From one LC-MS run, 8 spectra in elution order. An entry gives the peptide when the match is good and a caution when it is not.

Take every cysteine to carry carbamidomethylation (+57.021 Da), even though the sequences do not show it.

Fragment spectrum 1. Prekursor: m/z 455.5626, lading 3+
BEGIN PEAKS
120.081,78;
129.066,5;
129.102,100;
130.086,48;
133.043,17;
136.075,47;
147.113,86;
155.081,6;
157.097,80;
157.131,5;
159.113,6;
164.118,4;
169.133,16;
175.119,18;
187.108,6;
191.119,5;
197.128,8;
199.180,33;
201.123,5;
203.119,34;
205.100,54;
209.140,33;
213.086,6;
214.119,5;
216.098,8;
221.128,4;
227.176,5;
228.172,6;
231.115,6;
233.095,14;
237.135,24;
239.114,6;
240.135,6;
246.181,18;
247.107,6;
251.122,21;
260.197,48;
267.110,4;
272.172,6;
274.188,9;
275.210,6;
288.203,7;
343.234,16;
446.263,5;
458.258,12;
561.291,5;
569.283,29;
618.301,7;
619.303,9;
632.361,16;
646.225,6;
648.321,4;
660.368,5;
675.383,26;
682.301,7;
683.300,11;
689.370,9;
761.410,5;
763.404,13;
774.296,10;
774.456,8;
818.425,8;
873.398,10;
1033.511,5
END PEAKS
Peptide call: TMVSQEKDADIK (0.99)
Elemental formula: C56H97N15O22S
Monoisotopic mass: 1363.6653 Da
Backbone bonds with an ion: 8 of 11
Stretches of unproven order: T1-M2, S4-Q5, A9-D10
Fragment ions:
BEGIN PEAKS
120.081,78 = ?;
129.066,5 = ?;
129.102,100 = y1-18;
130.086,48 = y1-17;
133.043,17 = ?;
136.075,47 = ?;
147.113,86 = y1;
155.081,6 = ?;
157.097,80 = ?;
157.131,5 = ?;
159.113,6 = ?;
164.118,4 = ?;
169.133,16 = ?;
175.119,18 = ?;
187.108,6 = ?;
191.119,5 = ?;
197.128,8 = ?;
199.180,33 = ?;
201.123,5 = ?;
203.119,34 = ?;
205.100,54 = a2;
209.140,33 = ?;
213.086,6 = ?;
214.119,5 = ?;
216.098,8 = ?;
221.128,4 = ?;
227.176,5 = ?;
228.172,6 = ?;
231.115,6 = ?;
233.095,14 = b2;
237.135,24 = ?;
239.114,6 = ?;
240.135,6 = ?;
246.181,18 = ?;
247.107,6 = ?;
251.122,21 = ?;
260.197,48 = y2;
267.110,4 = ?;
272.172,6 = ?;
274.188,9 = ?;
275.210,6 = ?;
288.203,7 = ?;
343.234,16 = ?;
446.263,5 = y4;
458.258,12 = ?;
561.291,5 = y5;
569.283,29 = ?;
618.301,7 = ?;
619.303,9 = ?;
632.361,16 = ?;
646.225,6 = ?;
648.321,4 = ?;
660.368,5 = ?;
675.383,26 = ?;
682.301,7 = ?;
683.300,11 = ?;
689.370,9 = y6;
761.410,5 = ?;
763.404,13 = ?;
774.296,10 = ?;
774.456,8 = ?;
818.425,8 = y7;
873.398,10 = ?;
1033.511,5 = y9
END PEAKS

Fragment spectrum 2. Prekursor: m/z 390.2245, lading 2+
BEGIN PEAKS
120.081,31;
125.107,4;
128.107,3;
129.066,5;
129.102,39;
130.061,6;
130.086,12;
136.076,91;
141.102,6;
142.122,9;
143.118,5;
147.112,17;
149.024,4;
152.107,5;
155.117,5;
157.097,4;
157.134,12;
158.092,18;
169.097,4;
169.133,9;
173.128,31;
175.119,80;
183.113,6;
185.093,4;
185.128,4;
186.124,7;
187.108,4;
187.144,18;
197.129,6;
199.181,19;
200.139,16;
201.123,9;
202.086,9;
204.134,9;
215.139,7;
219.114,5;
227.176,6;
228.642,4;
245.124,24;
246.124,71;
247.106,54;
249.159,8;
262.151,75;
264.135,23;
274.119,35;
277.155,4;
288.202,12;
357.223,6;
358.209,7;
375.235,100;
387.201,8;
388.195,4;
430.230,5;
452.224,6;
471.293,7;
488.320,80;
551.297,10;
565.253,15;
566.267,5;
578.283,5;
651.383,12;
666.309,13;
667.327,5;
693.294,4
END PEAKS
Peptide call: unidentified

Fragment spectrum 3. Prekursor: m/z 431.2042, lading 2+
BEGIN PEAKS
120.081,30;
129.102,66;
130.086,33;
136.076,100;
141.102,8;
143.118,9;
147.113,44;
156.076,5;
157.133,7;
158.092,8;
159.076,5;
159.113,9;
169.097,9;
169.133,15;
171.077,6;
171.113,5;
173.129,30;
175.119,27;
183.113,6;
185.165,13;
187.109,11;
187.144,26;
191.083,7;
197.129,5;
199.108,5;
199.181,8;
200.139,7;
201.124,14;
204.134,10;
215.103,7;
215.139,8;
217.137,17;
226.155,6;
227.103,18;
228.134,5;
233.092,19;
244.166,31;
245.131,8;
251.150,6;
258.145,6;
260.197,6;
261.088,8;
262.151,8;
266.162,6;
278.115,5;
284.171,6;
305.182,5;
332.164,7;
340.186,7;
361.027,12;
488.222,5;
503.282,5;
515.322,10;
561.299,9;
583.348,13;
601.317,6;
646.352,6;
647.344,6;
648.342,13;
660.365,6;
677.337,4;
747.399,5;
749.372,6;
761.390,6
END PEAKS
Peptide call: no confident match

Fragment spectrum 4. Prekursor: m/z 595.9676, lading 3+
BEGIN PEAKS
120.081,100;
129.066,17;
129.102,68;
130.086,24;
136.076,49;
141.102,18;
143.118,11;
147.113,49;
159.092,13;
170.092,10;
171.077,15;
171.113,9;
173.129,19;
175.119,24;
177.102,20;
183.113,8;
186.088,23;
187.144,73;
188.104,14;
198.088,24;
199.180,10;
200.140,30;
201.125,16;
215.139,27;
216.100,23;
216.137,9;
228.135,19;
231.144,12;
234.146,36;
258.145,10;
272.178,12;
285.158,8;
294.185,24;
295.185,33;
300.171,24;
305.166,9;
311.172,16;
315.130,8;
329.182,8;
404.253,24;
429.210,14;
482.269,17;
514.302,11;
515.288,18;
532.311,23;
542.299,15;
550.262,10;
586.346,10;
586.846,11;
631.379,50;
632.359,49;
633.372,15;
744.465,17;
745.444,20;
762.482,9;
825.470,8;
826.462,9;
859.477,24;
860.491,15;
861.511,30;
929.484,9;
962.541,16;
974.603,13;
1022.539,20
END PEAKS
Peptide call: AGGFGSSSLYNLGSANKR (0.90)
Elemental formula: C76H120N24O26
Monoisotopic mass: 1784.8806 Da
Backbone bonds with an ion: 5 of 17
Stretches of unproven order: A1-G2, F4-L9, N11-K17
Fragment ions:
BEGIN PEAKS
120.081,100 = imm F;
129.066,17 = b2;
129.102,68 = ?;
130.086,24 = ?;
136.076,49 = imm Y;
141.102,18 = ?;
143.118,11 = ?;
147.113,49 = ?;
159.092,13 = ?;
170.092,10 = ?;
171.077,15 = ?;
171.113,9 = ?;
173.129,19 = ?;
175.119,24 = y1;
177.102,20 = ?;
183.113,8 = ?;
186.088,23 = b3;
187.144,73 = ?;
188.104,14 = ?;
198.088,24 = internal GSA-18;
199.180,10 = ?;
200.140,30 = ?;
201.125,16 = ?;
215.139,27 = ?;
216.100,23 = internal GSA;
216.137,9 = ?;
228.135,19 = ?;
231.144,12 = ?;
234.146,36 = ?;
258.145,10 = internal LGS;
272.178,12 = ?;
285.158,8 = internal NLG;
294.185,24 = ?;
295.185,33 = ?;
300.171,24 = ?;
305.166,9 = ?;
311.172,16 = ?;
315.130,8 = ?;
329.182,8 = internal LGSA;
404.253,24 = ?;
429.210,14 = ?;
482.269,17 = ?;
514.302,11 = ?;
515.288,18 = ?;
532.311,23 = ?;
542.299,15 = ?;
550.262,10 = ?;
586.346,10 = ?;
586.846,11 = ?;
631.379,50 = ?;
632.359,49 = ?;
633.372,15 = ?;
744.465,17 = ?;
745.444,20 = ?;
762.482,9 = ?;
825.470,8 = ?;
826.462,9 = ?;
859.477,24 = y8;
860.491,15 = ?;
861.511,30 = ?;
929.484,9 = ?;
962.541,16 = ?;
974.603,13 = ?;
1022.539,20 = y9
END PEAKS

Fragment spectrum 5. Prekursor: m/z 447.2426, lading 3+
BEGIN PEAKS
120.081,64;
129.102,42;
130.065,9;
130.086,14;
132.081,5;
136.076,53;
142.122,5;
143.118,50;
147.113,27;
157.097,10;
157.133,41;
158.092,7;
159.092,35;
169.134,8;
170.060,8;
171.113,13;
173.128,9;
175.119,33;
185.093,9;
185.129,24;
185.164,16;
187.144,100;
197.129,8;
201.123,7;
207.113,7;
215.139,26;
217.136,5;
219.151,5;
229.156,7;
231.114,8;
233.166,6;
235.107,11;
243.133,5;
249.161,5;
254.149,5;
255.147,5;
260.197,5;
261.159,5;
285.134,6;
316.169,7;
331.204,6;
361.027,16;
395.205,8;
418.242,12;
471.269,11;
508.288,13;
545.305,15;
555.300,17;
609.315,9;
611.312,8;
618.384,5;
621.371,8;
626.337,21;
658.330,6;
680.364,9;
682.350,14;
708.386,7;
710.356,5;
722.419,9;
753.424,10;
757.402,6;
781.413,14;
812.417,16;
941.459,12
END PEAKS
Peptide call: TLALEWAHSGVR (0.99)
Elemental formula: C60H94N18O17
Monoisotopic mass: 1338.7044 Da
Backbone bonds with an ion: 7 of 11
Stretches of unproven order: T1-L2, A3-L4, S9-V11
Fragment ions:
BEGIN PEAKS
120.081,64 = ?;
129.102,42 = ?;
130.065,9 = ?;
130.086,14 = ?;
132.081,5 = ?;
136.076,53 = ?;
142.122,5 = ?;
143.118,50 = ?;
147.113,27 = ?;
157.097,10 = ?;
157.133,41 = ?;
158.092,7 = y1-17;
159.092,35 = imm W;
169.134,8 = ?;
170.060,8 = ?;
171.113,13 = ?;
173.128,9 = ?;
175.119,33 = y1;
185.093,9 = ?;
185.129,24 = ?;
185.164,16 = ?;
187.144,100 = a2;
197.129,8 = b2-18;
201.123,7 = ?;
207.113,7 = ?;
215.139,26 = b2;
217.136,5 = ?;
219.151,5 = ?;
229.156,7 = ?;
231.114,8 = ?;
233.166,6 = ?;
235.107,11 = ?;
243.133,5 = ?;
249.161,5 = ?;
254.149,5 = ?;
255.147,5 = ?;
260.197,5 = ?;
261.159,5 = ?;
285.134,6 = ?;
316.169,7 = ?;
331.204,6 = ?;
361.027,16 = ?;
395.205,8 = ?;
418.242,12 = y4;
471.269,11 = ?;
508.288,13 = ?;
545.305,15 = ?;
555.300,17 = y5;
609.315,9 = y6-17;
611.312,8 = ?;
618.384,5 = ?;
621.371,8 = ?;
626.337,21 = y6;
658.330,6 = ?;
680.364,9 = ?;
682.350,14 = ?;
708.386,7 = ?;
710.356,5 = ?;
722.419,9 = ?;
753.424,10 = ?;
757.402,6 = ?;
781.413,14 = ?;
812.417,16 = y7;
941.459,12 = y8
END PEAKS

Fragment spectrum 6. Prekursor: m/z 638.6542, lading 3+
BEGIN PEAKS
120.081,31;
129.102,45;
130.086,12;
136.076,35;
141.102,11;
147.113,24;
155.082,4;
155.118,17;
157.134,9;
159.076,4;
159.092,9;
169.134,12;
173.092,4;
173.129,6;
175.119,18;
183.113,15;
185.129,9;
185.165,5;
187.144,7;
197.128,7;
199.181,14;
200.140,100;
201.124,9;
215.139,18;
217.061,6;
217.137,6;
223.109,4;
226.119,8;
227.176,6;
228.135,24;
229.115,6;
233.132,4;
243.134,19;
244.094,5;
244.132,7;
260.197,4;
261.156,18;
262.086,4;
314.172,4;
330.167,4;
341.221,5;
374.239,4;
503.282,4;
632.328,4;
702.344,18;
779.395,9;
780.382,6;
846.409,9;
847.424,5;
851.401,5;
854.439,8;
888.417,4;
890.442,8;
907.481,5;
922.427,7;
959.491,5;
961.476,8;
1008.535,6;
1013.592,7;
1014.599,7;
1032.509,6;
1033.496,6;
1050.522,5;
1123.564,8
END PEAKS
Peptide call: unknown

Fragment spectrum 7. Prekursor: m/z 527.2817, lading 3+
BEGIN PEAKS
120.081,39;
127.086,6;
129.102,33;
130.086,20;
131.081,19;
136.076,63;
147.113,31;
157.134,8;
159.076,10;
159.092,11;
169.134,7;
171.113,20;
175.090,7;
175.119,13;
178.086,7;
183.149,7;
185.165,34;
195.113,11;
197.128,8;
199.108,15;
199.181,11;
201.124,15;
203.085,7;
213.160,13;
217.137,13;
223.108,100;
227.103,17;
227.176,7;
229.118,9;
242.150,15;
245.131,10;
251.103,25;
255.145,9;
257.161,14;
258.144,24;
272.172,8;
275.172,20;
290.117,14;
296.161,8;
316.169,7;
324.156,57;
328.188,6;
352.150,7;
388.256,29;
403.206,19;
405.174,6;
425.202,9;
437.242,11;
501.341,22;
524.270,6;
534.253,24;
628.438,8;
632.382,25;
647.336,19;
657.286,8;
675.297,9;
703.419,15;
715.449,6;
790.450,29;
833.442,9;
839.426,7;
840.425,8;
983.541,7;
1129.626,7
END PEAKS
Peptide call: none found
Part of the spectrum fits: SYTPPEISAMILQK (3+, m/z 526.61): y1 = 147.11, b2 = 251.10, y2 = 275.17, b3 = 352.15, y3 = 388.26, y4 = 501.34, y5 = 632.38, b6 = 675.30, y6 = 703.42, y7 = 790.45, y10 = 1129.63

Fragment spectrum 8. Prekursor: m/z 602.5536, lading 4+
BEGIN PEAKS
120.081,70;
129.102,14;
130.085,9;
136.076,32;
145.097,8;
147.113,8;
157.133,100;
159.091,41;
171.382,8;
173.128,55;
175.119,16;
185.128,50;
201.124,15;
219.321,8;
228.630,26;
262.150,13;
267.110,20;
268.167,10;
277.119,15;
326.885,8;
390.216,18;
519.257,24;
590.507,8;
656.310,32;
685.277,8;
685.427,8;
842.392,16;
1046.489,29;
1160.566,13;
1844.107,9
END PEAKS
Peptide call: IATVEHEFLHALGFWHEQSR (0.90)
Elemental formula: C111H159N31O30
Monoisotopic mass: 2406.1869 Da
Backbone bonds with an ion: 8 of 19
Stretches of unproven order: I1-A2, T3-L12, G13-F14
Fragment ions:
BEGIN PEAKS
120.081,70 = imm F;
129.102,14 = ?;
130.085,9 = ?;
136.076,32 = ?;
145.097,8 = ?;
147.113,8 = ?;
157.133,100 = a2;
159.091,41 = imm W;
171.382,8 = ?;
173.128,55 = internal TV-28;
175.119,16 = y1;
185.128,50 = b2;
201.124,15 = internal TV;
219.321,8 = ?;
228.630,26 = ?;
262.150,13 = y2;
267.110,20 = internal EH;
268.167,10 = b3-18;
277.119,15 = internal EF;
326.885,8 = ?;
390.216,18 = y3;
519.257,24 = y4;
590.507,8 = ?;
656.310,32 = y5;
685.277,8 = ?;
685.427,8 = ?;
842.392,16 = y6;
1046.489,29 = y8;
1160.566,13 = ?;
1844.107,9 = ?
END PEAKS

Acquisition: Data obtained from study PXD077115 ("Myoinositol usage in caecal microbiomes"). Taxon: Gallus gallus. Sample details: material: enrichment culture cell pellet from caecal digesta; treatment: 13C-labelled myo-inositol, 1 mM; dose: 1 mM; time: 8 hour incubation; medium: anaerobic minimal medium, 39 °C. Protease for the digest: trypsin. Note that the data were acquired on Q Exactive HF with HCD fragmentation.